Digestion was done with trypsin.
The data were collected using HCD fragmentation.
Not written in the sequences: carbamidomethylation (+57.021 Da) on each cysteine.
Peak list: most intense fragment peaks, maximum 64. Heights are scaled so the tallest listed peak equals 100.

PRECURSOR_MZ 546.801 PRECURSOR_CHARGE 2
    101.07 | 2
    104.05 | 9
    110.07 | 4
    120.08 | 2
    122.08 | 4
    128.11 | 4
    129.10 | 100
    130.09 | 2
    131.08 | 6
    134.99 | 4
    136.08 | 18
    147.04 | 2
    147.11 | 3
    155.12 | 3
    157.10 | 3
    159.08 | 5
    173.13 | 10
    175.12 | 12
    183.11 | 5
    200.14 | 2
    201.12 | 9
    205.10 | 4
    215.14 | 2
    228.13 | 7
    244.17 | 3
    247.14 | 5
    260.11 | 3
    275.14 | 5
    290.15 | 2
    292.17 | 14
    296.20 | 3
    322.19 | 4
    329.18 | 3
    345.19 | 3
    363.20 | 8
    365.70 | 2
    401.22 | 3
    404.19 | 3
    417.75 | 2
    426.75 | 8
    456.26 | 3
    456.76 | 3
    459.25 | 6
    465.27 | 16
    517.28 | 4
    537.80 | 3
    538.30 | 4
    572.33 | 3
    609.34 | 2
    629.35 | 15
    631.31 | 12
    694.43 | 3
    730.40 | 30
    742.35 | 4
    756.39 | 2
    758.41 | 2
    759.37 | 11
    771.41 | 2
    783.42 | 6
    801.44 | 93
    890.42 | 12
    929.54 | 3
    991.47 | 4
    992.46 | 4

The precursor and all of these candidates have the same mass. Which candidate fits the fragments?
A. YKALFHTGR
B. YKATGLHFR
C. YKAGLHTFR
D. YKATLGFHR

It is B, YKATGLHFR.

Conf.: almost certain
Annotation:
ion	m/z
imm. H	110.07
imm. F	120.08
int(TG-CO)	131.08
imm. Y	136.08
int(TG)	159.08
y1	175.12
int(KA)	200.14
b2-NH3	275.14
b2	292.17
y2	322.19
b3-H2O	345.19
b3	363.20
y6^2	365.70
y7^2	401.22
y8-H2O^2	456.26
y8-NH3^2	456.76
y3	459.25
y8^2	465.27
prec-H2O^2	537.80
prec-H2O^2+i	538.30
y4	572.33
y5	629.35
y6	730.40
b7	771.41
y7-H2O	783.42
y7	801.44
y8	929.54